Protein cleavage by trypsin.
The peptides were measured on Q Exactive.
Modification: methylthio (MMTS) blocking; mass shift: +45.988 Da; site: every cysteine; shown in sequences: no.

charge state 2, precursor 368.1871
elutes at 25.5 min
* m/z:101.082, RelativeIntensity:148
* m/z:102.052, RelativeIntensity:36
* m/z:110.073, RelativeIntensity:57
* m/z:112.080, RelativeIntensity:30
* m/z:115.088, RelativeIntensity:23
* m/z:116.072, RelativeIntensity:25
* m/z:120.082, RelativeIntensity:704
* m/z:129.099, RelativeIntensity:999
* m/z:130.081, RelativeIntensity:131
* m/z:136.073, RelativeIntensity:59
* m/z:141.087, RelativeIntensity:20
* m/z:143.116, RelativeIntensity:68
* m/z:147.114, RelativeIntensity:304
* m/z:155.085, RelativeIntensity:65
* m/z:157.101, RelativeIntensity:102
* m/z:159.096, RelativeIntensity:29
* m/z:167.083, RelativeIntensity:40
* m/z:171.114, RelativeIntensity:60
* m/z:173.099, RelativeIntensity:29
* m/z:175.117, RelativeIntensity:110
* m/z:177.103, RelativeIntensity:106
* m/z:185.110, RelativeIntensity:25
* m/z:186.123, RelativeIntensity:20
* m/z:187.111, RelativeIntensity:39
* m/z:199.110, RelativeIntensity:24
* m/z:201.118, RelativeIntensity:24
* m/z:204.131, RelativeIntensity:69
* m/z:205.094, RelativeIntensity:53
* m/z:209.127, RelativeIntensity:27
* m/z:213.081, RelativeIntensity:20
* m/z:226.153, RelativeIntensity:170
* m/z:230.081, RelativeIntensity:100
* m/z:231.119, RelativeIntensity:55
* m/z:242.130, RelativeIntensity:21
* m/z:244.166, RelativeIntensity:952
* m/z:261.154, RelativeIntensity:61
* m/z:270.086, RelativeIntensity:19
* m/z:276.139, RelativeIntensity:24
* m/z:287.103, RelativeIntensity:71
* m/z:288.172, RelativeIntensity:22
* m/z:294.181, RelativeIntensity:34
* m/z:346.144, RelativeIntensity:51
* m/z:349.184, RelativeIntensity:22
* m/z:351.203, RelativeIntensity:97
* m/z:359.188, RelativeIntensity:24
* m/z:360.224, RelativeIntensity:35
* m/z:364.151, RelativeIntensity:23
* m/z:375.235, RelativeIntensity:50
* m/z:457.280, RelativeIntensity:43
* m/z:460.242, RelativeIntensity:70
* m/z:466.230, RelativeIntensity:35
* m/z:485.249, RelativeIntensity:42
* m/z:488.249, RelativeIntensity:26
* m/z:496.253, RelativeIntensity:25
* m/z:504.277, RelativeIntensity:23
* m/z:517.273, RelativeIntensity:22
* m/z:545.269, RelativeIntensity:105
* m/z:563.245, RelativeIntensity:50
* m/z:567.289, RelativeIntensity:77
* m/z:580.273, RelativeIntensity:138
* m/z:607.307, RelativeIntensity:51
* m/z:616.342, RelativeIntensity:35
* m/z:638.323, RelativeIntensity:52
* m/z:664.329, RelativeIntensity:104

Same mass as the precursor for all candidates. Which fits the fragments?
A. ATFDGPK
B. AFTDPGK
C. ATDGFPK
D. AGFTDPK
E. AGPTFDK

AGFTDPK, candidate D.

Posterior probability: 0.99
Peak identities: {"y1+": 147.114, "y2+": 244.166, "y3+": 359.188, "y4+": 460.242, "y5+": 607.307, "y6+": 664.329, "b3+": 276.139, "int FTD": 364.151, "immonium F": 120.082}